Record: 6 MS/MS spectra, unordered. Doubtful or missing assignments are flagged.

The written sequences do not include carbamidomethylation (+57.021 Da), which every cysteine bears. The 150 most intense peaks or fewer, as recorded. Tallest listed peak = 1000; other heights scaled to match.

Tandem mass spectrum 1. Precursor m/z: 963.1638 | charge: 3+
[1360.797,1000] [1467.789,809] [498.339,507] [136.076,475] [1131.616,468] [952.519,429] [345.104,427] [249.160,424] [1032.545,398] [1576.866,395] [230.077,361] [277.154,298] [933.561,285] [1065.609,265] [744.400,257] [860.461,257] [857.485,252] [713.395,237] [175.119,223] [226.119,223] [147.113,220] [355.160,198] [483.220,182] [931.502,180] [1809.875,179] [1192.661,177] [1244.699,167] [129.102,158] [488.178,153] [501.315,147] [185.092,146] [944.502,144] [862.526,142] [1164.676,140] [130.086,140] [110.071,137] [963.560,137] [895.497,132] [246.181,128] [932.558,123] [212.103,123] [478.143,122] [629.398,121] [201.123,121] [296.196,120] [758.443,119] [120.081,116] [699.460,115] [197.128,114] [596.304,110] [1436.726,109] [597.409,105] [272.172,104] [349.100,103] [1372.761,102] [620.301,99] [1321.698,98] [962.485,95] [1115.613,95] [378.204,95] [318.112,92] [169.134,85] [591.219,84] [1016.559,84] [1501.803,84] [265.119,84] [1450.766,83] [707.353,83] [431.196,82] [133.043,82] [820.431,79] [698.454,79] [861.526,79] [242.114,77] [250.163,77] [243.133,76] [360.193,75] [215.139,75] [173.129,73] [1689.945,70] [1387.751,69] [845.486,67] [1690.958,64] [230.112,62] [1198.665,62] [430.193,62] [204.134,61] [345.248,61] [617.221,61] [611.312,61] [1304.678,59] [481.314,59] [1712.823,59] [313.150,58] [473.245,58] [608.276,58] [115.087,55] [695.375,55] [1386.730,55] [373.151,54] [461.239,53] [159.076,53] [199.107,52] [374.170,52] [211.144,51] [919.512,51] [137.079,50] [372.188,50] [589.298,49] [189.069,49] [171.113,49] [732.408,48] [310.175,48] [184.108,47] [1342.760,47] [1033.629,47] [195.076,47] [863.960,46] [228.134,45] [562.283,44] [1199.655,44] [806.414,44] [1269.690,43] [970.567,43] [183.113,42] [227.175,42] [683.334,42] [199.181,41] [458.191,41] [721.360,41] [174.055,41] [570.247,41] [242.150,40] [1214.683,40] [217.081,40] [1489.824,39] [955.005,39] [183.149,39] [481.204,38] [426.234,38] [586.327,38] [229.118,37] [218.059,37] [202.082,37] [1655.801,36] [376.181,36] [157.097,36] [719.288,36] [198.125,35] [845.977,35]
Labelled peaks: y(1) (147.113), y(2) (246.181), y(3) (345.248), y(3)(2+) (173.129), y(7) (629.398), y(8) (758.443), y(9) (895.497), y(10) (952.519), y(11) (1065.609), y(12) (1164.676), y(14) (1360.797), y(15) (1489.824), y(16) (1576.866), y(17) (1689.945), y(17)(2+) (845.486), b(2) (277.154), b(3) (378.204), y(1)-H2O (129.102), y(1)-NH3 (130.086), b(3)-H2O (360.193), b(4)-H2O (461.239), b(6)-H2O (589.298), a(2) (249.160), internal-TGA-H2O (212.103), internal-AGV (228.134), internal-TGA (230.112), internal-PVV (296.196), internal-GME (318.112), internal-CGM (349.100), internal-GMEI (431.196), internal-CGME (478.143), imm(H) (110.071), imm(C(cam)) (133.043), imm(Y) (136.076), imm(Y) 13C (137.079), a(2) 13C (250.163), y(17) 13C (1690.958)
Leading candidate: LYTTGACGMEIISEPVVIGHEGAGVVVK at M+1
Certainty: 99%
Other contenders: none close
Modified residues: only the fixed ones
Calculated mass: 2885.4667 Da

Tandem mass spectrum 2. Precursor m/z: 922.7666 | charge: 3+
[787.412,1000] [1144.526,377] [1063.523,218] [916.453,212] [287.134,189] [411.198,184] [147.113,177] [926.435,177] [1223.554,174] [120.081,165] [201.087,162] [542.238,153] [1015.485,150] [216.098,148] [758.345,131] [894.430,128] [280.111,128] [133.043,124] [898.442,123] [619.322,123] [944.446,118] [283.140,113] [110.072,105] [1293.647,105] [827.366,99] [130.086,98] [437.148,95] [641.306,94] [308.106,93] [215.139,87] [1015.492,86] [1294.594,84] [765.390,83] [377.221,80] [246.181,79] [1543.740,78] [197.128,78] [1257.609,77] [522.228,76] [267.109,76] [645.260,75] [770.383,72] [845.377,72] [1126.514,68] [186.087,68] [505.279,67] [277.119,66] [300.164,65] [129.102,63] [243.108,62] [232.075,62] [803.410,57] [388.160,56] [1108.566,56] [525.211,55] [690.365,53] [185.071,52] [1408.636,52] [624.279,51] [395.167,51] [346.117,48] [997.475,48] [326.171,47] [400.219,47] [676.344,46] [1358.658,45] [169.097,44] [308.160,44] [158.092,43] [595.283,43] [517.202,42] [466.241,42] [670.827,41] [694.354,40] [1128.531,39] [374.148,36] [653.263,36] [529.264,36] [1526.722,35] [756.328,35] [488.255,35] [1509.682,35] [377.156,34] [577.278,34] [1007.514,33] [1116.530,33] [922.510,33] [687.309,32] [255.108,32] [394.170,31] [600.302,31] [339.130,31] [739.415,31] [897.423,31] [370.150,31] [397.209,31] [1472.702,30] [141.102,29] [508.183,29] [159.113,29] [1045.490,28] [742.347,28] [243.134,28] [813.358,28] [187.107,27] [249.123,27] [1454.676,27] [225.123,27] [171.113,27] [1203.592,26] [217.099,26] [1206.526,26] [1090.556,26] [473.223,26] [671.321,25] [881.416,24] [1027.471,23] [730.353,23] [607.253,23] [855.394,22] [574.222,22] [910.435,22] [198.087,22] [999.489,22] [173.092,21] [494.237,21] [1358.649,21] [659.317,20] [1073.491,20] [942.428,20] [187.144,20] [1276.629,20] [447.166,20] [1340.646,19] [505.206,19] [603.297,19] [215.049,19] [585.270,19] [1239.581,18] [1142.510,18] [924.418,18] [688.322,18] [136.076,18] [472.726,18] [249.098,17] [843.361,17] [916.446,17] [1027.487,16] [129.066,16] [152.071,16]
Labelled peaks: y(1) (147.113), y(2) (246.181), y(3) (377.221), y(4) (505.279), y(5) (619.322), y(6) (690.365), y(7) (787.412), y(8) (916.453), y(9) (1063.523), y(10) (1223.554), y(11) (1294.594), y(12) (1408.636), y(13) (1509.682), b(3) (388.160), b(4) (517.202), b(5) (645.260), b(6) (758.345), b(7) (845.377), b(8) (944.446), b(8)(2+) (472.726), b(9) (1015.485), b(10) (1144.526), b(11) (1257.609), b(12) (1358.658), b(13) (1472.702), b(14) (1543.740), y(1)-H2O (129.102), y(1)-NH3 (130.086), y(4)-NH3 (488.255), y(7)-NH3 (770.383), y(8)-H2O (898.442), y(10)-NH3 (1206.526), b(3)-H2O (370.150), b(7)-H2O (827.366), b(8)-H2O (926.435), b(9)-H2O (997.475), b(10)-H2O (1126.514), b(12)-H2O (1340.646), b(12)-H2O(2+) (670.827), b(14)-NH3 (1526.722), a(6) (730.353), a(10) (1116.530), internal-PA-CO (141.102), internal-NA-CO (158.092), internal-SV-CO (159.113), internal-PA (169.097), internal-VA (171.113), internal-AE-CO (173.092), internal-NA (186.087), internal-SV (187.107), internal-IT-CO (187.144), internal-IT-H2O (197.128), internal-TN-H2O (198.087), internal-AE (201.087), internal-IT (215.139), internal-TN (216.098), internal-EI-H2O (225.123), internal-AC (232.075), internal-NQ (243.108), internal-EI (243.134), internal-FE-CO (249.123), internal-FE (277.119), internal-CF-CO (280.111), internal-PAN (283.140), internal-TNA (287.134), internal-CF (308.106), internal-NAC (346.117), internal-NQM (374.148), internal-ITNA (400.219), internal-PANQ (411.198), internal-CFE (437.148), internal-TNAC (447.166), internal-ACFE (508.183), internal-PANQM (542.238), internal-YH(ox)EQ (574.222), internal-PANQMV (641.306), imm(H) (110.072), imm(F) (120.081), imm(C(cam)) (133.043), imm(Y) (136.076), internal-TN 13C (217.099)
Leading candidate: AYH(ox)EQLSVAEITNACFEPANQMVK
Certainty: 70%
Other contenders: none close

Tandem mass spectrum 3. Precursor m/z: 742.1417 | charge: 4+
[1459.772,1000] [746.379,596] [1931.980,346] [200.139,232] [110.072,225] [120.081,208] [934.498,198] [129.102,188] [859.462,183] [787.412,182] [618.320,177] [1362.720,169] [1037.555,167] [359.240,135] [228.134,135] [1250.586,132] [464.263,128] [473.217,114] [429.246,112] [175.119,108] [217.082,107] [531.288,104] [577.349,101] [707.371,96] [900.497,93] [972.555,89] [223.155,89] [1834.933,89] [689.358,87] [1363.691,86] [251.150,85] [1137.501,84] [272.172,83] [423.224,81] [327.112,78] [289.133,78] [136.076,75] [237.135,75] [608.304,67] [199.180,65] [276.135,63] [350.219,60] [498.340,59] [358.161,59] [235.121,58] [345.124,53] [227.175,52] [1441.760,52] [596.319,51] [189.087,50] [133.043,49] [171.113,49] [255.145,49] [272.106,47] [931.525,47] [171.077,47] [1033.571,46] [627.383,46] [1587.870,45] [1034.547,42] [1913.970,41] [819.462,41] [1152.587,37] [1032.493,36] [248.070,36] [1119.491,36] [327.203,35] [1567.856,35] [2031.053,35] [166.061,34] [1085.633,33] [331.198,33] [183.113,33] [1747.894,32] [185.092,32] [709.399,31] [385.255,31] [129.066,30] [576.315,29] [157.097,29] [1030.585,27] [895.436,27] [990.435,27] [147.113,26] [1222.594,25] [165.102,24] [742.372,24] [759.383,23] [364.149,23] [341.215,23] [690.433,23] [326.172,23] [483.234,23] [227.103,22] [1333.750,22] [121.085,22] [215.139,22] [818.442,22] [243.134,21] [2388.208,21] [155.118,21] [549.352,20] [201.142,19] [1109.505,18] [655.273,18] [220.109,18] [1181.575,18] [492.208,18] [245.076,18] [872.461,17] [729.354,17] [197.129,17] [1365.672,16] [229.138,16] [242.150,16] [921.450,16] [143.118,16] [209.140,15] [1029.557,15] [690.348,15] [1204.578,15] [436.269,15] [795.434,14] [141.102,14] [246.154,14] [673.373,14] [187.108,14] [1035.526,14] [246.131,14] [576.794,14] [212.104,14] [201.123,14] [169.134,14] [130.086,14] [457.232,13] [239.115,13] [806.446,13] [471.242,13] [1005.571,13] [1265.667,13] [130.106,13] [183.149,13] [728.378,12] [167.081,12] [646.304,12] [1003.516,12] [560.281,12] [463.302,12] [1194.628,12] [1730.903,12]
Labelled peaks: y(1) (175.119), y(2) (272.172), y(3) (385.255), y(4) (498.340), y(5) (627.383), y(6) (787.412), y(7) (900.497), y(8) (1037.555), y(9) (1152.587), y(9)(2+) (576.794), y(10) (1265.667), y(11) (1362.720), y(12) (1459.772), y(13) (1587.870), y(14) (1747.894), y(15) (1834.933), y(16) (1931.980), y(17) (2031.053), y(20) (2388.208), b(2) (228.134), b(3) (327.203), b(4) (464.263), b(5) (577.349), b(6) (690.433), b(8) (934.498), b(9) (1033.571), y(2)-NH3 (255.145), y(12)-H2O (1441.760), y(16)-H2O (1913.970), a(2) (200.139), a(4) (436.269), a(5) (549.352), a(9) (1005.571), internal-PS-CO (157.097), internal-PS-H2O (167.081), internal-VP-CO (169.134), internal-PS (185.092), internal-VP (197.129), internal-IL-CO (199.180), internal-VH-CO (209.140), internal-LE-CO (215.139), internal-ED-CO (217.082), internal-HI-CO (223.155), internal-IL (227.175), internal-VH (237.135), internal-LE (243.134), internal-ED (245.076), internal-SC (248.070), internal-HI (251.150), internal-CK (289.133), internal-PLD (326.172), internal-PSC-H2O (327.112), internal-PSC (345.124), internal-IVH (350.219), internal-LED (358.161), internal-PPLD (423.224), internal-LEDV (457.232), internal-IVHI (463.302), internal-ILED (471.242), internal-PSCK (473.217), internal-PPLDH (560.281), internal-PLDHL (576.315), imm(H) (110.072), imm(C(cam)) (133.043), a(2) 13C (201.142), b(2) 13C (229.138)
Leading candidate: NIVHILEDVPSCKPPLDHLCELLPR at M+1
Certainty: 99%
Other contenders: none close
Modified residues: only the fixed ones
Calculated mass: 2963.5361 Da

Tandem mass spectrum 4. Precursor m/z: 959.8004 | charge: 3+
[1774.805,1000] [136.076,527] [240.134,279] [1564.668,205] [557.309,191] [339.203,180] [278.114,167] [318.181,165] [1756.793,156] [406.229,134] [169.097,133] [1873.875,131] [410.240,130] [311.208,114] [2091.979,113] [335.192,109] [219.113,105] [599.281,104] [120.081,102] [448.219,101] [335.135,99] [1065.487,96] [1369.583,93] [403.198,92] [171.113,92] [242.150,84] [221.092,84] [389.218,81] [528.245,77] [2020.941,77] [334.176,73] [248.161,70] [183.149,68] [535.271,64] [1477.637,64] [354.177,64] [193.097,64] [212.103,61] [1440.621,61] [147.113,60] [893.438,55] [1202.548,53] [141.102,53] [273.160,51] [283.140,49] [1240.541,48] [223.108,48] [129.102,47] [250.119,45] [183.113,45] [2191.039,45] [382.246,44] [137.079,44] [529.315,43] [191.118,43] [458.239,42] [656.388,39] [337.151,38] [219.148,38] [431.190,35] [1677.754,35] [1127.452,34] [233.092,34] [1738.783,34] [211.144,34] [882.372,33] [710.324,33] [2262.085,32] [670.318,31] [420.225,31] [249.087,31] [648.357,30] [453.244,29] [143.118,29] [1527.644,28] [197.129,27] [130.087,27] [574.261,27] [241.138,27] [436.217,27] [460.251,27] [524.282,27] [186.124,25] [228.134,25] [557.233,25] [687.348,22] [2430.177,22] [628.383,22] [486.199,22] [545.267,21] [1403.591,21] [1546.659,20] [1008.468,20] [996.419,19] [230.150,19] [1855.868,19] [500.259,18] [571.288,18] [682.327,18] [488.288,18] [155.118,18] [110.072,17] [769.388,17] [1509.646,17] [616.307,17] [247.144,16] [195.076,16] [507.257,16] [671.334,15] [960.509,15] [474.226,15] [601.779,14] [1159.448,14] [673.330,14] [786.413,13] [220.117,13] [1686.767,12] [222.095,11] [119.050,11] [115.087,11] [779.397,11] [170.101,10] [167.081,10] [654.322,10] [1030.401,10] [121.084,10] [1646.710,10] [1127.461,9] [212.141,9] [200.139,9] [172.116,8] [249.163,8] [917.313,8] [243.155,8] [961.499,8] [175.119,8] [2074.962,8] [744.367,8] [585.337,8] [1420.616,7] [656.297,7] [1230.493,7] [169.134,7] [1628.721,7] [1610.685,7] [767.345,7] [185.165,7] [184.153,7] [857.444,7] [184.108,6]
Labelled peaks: y(1) (147.113), y(2) (248.161), y(3) (335.192), y(4) (406.229), y(5) (535.271), y(6) (648.357), y(7) (779.397), y(8) (893.438), y(9) (1008.468), y(10) (1065.487), y(11) (1202.548), y(11)(2+) (601.779), y(12) (1420.616), y(13) (1477.637), y(14) (1564.668), y(15) (1677.754), y(16) (1774.805), y(17) (1873.875), y(18) (2020.941), y(19) (2091.979), y(20) (2191.039), y(21) (2262.085), y(23) (2430.177), b(2) (171.113), b(3) (334.176), b(4) (448.219), b(5) (545.267), b(6) (616.307), b(7) (687.348), b(8) (786.413), b(9) (857.444), y(1)-H2O (129.102), y(1)-NH3 (130.087), y(2)-H2O (230.150), y(12)-NH3 (1403.591), y(14)-H2O (1546.659), y(16)-H2O (1756.793), y(17)-H2O (1855.868), y(19)-NH3 (2074.962), b(4)-NH3 (431.190), b(5)-NH3 (528.245), b(6)-NH3 (599.281), b(7)-NH3 (670.318), b(8)-NH3 (769.388), a(2) (143.118), a(4) (420.225), internal-PA-CO (141.102), internal-PA (169.097), internal-VP-CO (169.134), internal-PI-CO (183.149), internal-NP-CO (184.108), internal-AF-CO (191.118), internal-GY-CO (193.097), internal-VP (197.129), internal-PI (211.144), internal-NP (212.103), internal-AF (219.113), internal-FV-CO (219.148), internal-GY (221.092), internal-PAA (240.134), internal-AAV (242.150), internal-FV (247.144), internal-YN-CO (250.119), internal-YN (278.114), internal-NPA (283.140), internal-VAF (318.181), internal-GYN (335.135), internal-PAAV (339.203), internal-NPAA (354.177), internal-AVAF (389.218), internal-PAAVA (410.240), internal-PAAVAF (557.309), internal-PISGW(diox)H (710.324), imm(H) (110.072), imm(F) (120.081), imm(Y) (136.076), imm(F) 13C (121.084), imm(Y) 13C (137.079), internal-PA 13C (170.101), b(2) 13C (172.116), internal-PI-CO 13C (184.153), internal-AF 13C (220.117), internal-GY 13C (222.095), internal-PAA 13C (241.138), internal-AAV 13C (243.155), y(2) 13C (249.163)
Leading candidate: IGYNPAAVAFVPISGW(diox)HGDNMLEASTK
Certainty: 90%
Other contenders: none close
Modified residues: dioxidation on W16
Calculated mass: 2876.3803 Da

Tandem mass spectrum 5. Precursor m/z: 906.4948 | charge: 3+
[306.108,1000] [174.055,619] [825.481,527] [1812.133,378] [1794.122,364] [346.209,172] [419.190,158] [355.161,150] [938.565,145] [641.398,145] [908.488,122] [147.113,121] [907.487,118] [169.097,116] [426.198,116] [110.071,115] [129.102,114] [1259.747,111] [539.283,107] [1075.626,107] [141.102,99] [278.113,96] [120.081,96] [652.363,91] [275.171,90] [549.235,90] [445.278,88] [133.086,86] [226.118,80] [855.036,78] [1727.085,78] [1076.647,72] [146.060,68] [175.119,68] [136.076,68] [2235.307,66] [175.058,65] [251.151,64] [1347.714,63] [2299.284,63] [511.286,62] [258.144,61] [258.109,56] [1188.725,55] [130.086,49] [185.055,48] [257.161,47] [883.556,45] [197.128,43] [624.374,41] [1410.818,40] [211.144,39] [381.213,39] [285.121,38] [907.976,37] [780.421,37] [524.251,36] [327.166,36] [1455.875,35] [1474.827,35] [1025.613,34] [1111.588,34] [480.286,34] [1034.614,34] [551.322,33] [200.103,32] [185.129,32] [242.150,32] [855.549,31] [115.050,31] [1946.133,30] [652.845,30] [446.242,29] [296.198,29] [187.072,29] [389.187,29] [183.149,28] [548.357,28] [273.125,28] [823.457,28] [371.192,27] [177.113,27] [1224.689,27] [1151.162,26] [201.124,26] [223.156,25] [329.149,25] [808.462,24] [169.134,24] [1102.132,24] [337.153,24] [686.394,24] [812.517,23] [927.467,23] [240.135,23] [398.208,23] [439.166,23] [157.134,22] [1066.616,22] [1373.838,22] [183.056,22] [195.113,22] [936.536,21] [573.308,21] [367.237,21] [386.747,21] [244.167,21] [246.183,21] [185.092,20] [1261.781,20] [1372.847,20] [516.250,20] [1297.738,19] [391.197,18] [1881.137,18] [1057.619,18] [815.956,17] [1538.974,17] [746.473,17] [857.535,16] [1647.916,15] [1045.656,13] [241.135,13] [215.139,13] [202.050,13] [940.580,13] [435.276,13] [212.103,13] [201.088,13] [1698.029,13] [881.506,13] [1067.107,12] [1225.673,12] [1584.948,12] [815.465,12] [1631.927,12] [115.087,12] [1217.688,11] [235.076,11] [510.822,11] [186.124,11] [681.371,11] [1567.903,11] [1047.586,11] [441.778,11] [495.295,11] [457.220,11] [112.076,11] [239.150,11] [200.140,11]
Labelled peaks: y(1) (147.113), y(2) (275.171), y(3) (346.209), y(4) (445.278), y(6) (641.398), y(8) (825.481), y(9) (938.565), y(10) (1075.626), y(12) (1259.747), y(15) (1647.916), y(22) (2299.284), b(2) (306.108), b(3) (419.190), b(4) (516.250), y(1)-H2O (129.102), y(1)-NH3 (130.086), y(2)-H2O (257.161), y(2)-NH3 (258.144), y(6)-NH3 (624.374), y(8)-NH3 (808.462), y(10)-H2O (1057.619), y(14)-CH4SO (1455.875), y(15)-H2O(2+) (815.465), y(15)-NH3(2+) (815.956), y(18)-CH4SO (1881.137), a(2) (278.113), a(3) (391.197), internal-PAG (226.118), internal-AGE (258.109), internal-PVV (296.198), internal-PAGE (355.161), internal-PVVA (367.237), internal-GEAL (371.192), internal-PSPV (381.213), internal-LQM(ox) (389.187), internal-PAGEA (426.198), internal-PVVAQ (495.295), internal-PAGEAL (539.283), internal-PSPVVA (551.322), imm(H) (110.071)
Leading candidate: SW(diox)LPAGEALLQM(ox)IAIHLPSPVVAQK
Certainty: 85%
Other contenders: none close
Modified residues: dioxidation on W2 and oxidation on M12
Calculated mass: 2716.4622 Da

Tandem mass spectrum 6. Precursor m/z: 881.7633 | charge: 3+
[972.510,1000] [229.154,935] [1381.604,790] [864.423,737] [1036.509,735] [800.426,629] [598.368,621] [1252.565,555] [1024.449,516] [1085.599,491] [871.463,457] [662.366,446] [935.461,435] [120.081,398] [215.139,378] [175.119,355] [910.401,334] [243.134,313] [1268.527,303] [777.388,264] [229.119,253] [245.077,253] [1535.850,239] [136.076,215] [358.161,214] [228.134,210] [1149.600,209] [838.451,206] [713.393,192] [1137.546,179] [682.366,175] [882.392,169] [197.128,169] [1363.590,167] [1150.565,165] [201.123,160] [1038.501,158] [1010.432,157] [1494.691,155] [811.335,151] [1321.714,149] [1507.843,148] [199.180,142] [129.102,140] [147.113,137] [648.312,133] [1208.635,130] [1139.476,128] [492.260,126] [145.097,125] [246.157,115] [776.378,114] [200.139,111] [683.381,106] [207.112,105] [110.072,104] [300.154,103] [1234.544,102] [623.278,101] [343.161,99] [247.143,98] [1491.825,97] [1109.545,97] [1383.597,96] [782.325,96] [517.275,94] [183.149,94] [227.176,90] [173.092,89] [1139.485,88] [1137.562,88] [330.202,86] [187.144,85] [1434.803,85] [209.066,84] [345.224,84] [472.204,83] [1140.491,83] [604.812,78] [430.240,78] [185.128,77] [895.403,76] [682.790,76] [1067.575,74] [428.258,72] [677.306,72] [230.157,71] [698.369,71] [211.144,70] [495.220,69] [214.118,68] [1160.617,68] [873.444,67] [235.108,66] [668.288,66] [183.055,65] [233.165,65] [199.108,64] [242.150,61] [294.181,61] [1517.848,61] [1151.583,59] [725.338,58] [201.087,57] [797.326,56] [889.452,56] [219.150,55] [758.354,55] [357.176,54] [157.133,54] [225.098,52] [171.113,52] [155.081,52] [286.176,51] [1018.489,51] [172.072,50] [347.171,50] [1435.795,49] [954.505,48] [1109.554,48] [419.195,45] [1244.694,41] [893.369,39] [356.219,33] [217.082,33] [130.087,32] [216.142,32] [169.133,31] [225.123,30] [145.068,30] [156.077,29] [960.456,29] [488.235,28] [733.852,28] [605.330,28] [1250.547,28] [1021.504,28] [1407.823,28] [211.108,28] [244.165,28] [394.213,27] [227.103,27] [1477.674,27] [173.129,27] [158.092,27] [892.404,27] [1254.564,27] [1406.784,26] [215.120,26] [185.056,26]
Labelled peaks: y(1) (175.119), y(2) (246.157), y(3) (345.224), y(4) (492.260), y(6) (662.366), y(7) (777.388), y(8) (864.423), y(9) (935.461), y(10) (1036.509), y(11) (1149.600), b(2) (243.134), b(3) (358.161), b(4) (495.220), b(5) (623.278), b(7) (811.335), b(8) (910.401), b(9) (1024.449), b(10) (1137.546), b(11) (1252.565), b(12) (1381.604), b(13) (1494.691), y(1)-NH3 (158.092), y(4)-CH4SO (428.258), y(6)-CH4SO (598.368), y(7)-CH4SO (713.393), y(8)-CH4SO (800.426), y(9)-CH4SO (871.463), y(10)-CH4SO (972.510), y(10)-H2O (1018.489), y(11)-CH4SO (1085.599), b(2)-H2O (225.123), b(8)-H2O (892.404), b(11)-H2O (1234.544), b(12)-H2O (1363.590), b(12)-NH3(2+) (682.790), b(13)-NH3 (1477.674), a(2) (215.139), a(10) (1109.545), internal-ITA (286.176), internal-NLD (343.161), internal-EII (356.219), internal-NLDE (472.204), imm(H) (110.072), a(2) 13C (216.142)
Leading candidate: IEN(deam)HQGMVNLDEIITASDGIM(ox)VAR
Certainty: 98%
Other contenders: none close
Modified residues: deamidation on N3 and oxidation on M21
Calculated mass: 2642.2680 Da
Source protein: Pyruvate kinase (LOC118281561, A0A2H1V6Z8)
Location: 276-299
Taxon: Spodoptera frugiperda

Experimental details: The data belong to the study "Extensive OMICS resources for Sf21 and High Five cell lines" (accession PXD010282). Species listed for the study: Spodoptera frugiperda and Trichoplusia ni. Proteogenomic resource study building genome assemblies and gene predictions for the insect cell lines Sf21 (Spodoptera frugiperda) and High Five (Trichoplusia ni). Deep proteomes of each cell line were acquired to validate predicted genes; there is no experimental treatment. Proteolysis: trypsin. Charge deconvolution was applied to those fragments whose charge was readable.